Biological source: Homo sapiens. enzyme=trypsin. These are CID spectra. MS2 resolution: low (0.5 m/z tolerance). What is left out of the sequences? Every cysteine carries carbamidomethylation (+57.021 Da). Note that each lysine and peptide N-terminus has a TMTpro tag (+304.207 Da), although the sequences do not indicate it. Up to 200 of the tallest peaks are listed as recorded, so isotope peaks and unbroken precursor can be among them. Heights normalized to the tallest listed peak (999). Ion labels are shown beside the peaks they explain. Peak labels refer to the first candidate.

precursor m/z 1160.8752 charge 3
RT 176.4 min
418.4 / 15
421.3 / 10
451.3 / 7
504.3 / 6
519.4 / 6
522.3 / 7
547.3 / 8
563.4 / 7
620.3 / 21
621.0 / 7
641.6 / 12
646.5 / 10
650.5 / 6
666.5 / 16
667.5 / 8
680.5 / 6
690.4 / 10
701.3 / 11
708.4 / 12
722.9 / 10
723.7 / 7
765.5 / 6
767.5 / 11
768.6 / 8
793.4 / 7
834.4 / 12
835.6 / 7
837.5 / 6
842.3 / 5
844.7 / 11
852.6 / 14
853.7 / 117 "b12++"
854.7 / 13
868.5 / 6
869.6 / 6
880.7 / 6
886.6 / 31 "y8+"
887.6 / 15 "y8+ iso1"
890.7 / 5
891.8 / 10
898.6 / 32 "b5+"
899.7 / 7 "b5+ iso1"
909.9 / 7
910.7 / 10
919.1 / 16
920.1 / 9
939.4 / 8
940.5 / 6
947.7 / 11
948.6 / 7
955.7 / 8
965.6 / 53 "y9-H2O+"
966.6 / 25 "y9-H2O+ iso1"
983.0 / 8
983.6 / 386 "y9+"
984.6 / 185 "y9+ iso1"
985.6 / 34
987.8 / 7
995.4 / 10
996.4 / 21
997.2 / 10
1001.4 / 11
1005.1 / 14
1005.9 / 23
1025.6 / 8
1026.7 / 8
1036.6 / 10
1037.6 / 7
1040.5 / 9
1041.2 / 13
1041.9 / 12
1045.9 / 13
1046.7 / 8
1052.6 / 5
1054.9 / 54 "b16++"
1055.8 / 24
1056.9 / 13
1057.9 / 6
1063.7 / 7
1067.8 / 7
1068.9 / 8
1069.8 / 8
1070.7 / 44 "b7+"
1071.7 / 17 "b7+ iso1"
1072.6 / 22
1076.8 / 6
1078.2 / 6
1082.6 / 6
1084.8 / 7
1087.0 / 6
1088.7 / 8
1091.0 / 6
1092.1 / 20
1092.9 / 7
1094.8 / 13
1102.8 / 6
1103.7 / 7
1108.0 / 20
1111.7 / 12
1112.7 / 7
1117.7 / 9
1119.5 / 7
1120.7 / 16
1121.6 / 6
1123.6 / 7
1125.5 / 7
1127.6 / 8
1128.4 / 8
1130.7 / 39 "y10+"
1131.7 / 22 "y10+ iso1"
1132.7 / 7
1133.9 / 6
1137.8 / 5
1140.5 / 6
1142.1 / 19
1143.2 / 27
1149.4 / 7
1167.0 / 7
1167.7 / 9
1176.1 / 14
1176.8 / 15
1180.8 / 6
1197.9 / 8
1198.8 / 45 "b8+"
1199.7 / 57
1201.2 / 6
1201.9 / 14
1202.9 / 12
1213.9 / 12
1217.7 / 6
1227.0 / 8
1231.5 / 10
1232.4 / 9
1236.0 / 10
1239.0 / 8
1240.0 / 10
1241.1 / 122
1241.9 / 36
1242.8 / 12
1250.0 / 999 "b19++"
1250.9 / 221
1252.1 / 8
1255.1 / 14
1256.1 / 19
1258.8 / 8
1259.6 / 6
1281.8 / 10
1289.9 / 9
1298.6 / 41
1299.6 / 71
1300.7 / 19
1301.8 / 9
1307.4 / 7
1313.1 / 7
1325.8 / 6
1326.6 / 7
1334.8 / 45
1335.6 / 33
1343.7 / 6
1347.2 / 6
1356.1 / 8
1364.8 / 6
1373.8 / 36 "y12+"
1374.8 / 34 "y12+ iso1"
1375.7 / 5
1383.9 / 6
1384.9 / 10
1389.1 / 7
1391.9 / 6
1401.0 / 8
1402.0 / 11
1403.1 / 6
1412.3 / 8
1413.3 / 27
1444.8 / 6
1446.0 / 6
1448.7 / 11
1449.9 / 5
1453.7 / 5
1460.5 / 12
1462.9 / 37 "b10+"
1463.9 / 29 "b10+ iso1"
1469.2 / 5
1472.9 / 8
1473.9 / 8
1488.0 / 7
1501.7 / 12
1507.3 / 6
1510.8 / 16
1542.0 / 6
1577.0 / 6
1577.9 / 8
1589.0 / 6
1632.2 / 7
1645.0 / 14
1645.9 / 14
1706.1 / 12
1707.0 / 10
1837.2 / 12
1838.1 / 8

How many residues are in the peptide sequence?
28 residues.

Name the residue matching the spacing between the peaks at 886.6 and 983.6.
The interval measures 97.0 and matches proline (P), residue mass 97.1.

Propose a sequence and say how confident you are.
1. LTFTMGDQTYNEMGDVDQFPPPETWGSL: 99%

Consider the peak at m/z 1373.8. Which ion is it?
The signal at m/z 1373.8 is annotated y12+: the last 12 residues (DQFPPPETWGSL), charge 1+.